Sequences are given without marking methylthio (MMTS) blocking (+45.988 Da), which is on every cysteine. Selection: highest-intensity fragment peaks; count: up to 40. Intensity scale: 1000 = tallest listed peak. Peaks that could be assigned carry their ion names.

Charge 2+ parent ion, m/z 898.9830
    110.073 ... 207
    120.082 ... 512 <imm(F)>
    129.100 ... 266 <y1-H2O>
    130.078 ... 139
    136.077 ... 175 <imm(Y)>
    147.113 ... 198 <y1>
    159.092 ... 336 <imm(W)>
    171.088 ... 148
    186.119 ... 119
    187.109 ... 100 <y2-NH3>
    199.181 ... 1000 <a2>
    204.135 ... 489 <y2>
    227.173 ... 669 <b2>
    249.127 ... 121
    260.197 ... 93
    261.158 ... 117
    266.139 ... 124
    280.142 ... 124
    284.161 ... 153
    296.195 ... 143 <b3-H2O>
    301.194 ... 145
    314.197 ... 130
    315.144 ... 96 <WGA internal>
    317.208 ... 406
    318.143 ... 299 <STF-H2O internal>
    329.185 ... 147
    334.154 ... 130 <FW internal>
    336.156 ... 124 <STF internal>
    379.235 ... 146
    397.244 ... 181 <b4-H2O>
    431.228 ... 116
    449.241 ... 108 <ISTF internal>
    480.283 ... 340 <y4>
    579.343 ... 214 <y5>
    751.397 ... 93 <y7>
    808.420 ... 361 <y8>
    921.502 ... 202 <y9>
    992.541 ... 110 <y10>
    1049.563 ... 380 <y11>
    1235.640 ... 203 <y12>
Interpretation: IISTFWGALGGDVYLGK
Probability: 99%
PTMs: none
Calculated monoisotopic mass: 1795.9509 Da
Intensity explained: 73%
Bonds covered: 11 of 16
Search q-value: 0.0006
Stretches of unproven order: S3-F5, G11-D12, Y14-L15

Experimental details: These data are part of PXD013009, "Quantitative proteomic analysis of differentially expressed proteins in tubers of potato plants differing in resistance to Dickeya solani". Material from Solanum tuberosum was analysed. Sample conditions: material: tuber tissue. Protease for the digest: trypsin. What were the spectra measured on? Q Exactive.